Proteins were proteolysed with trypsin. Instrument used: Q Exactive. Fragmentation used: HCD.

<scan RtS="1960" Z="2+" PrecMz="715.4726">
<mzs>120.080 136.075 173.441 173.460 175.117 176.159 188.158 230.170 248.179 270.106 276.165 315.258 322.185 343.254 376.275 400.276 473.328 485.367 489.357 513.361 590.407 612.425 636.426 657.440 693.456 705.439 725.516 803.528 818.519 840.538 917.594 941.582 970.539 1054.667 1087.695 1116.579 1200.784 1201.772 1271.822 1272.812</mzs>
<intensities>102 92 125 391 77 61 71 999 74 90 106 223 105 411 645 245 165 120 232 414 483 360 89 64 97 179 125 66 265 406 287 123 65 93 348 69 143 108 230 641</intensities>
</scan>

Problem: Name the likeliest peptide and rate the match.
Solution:
1) [TMT6plex]-LGIVIDTIK[TMT6plex], 0.99

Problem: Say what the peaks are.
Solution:
m/z 230.170: intact tag
m/z 315.258: a1
m/z 343.254: b1
m/z 376.275: y1
m/z 400.276: b2
m/z 485.367: a3
m/z 489.357: y2
m/z 513.361: b3
m/z 590.407: y3
m/z 612.425: b4
m/z 705.439: y4
m/z 725.516: b5
m/z 818.519: y5
m/z 840.538: b6
m/z 917.594: y6
m/z 941.582: b7
m/z 1054.667: b8
m/z 1087.695: y8

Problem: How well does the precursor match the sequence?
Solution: Calculation gives m/z 715.4733, hence an error of -1.0 ppm.

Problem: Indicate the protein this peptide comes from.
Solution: Ribosomal L18p/L5e family protein (C24_LOCUS13284, A0A5S9XEB4), residues 171 to 179 (not unique: other genes encoding it, 2).

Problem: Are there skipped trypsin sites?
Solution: None were missed.

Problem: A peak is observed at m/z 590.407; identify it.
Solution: m/z 590.407 = y3; the last 3 residues (TIK), charge 1+.